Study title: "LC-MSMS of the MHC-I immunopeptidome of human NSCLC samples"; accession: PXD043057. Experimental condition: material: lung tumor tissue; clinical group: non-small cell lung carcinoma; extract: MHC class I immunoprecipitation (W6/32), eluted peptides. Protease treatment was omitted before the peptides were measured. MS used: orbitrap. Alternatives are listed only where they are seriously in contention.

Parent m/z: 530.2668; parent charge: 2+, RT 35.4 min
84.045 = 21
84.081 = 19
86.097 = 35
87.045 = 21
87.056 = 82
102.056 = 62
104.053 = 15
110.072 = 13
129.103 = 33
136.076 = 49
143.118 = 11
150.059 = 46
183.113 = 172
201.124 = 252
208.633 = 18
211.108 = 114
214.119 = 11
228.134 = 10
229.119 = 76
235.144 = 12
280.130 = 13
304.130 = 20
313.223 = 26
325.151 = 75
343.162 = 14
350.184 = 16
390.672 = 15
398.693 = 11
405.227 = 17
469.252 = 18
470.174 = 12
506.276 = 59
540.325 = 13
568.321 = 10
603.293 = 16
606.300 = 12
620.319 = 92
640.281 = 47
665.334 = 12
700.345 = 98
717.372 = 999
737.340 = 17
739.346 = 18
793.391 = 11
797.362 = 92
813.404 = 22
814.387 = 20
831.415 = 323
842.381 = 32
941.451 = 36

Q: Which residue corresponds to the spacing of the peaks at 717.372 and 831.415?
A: Delta = 114.043; match: asparagine (N) (residue mass 114.043).

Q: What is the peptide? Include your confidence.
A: EVNPNTRVM
Match probability: 0.99

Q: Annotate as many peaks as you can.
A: imm(E-H2O) = 84.045; imm(N) = 87.056; a1 = 102.056; imm(M) = 104.053; y1 = 150.059; a2 = 201.124; b2-H2O = 211.108; internal-VN = 214.119; b2 = 229.119; b3-H2O = 325.151; b3 = 343.162; y6-H2O++ = 350.184; y3 = 405.227; internal-PNTR = 469.252; y4 = 506.276; internal-PNTRV = 568.321; y5-NH3 = 603.293; y5 = 620.319; y6-NH3 = 700.345; y6 = 717.372; b7-H2O = 793.391; y7-H2O = 813.404; y7-NH3 = 814.387; y7 = 831.415